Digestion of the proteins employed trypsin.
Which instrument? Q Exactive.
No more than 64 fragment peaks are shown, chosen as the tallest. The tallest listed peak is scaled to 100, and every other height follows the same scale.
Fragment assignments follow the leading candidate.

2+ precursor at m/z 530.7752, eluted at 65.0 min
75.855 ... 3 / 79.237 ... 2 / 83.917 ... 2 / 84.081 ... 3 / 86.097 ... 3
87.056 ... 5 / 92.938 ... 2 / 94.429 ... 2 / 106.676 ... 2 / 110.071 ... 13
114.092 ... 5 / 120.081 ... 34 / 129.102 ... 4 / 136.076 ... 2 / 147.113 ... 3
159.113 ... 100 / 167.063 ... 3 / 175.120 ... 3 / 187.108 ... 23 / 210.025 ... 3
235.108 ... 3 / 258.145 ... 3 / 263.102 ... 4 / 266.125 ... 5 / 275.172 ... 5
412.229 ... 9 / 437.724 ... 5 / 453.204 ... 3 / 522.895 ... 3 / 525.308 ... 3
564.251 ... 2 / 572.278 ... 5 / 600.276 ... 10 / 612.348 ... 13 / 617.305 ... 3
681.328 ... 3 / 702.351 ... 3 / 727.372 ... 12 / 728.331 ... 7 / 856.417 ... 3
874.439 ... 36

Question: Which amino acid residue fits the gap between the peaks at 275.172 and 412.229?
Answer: The interval measures 137.057 and matches histidine (H), residue mass 137.059.

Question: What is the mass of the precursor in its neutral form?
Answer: Take the m/z, subtract 1.00728, multiply what remains by 2, and you get 1059.536 Da.

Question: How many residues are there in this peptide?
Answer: It has 9 residues.

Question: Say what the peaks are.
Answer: 147.113 = y1, 275.172 = y2, 412.229 = y3, 525.308 = y4, 612.348 = y5, 727.372 = y6, 874.439 = y7, 437.724 = y7++, 187.108 = b2, 129.102 = y1-H2O, 258.145 = y2-NH3, 159.113 = a2, 235.108 = int(FD-CO), 263.102 = int(FD), 266.125 = int(HQ), 84.081 = Imm-K-NH3, 86.097 = Imm-L/I, 110.071 = Imm-H, 120.081 = Imm-F

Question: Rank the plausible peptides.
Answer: {"SVFDSLHQK": "confident"}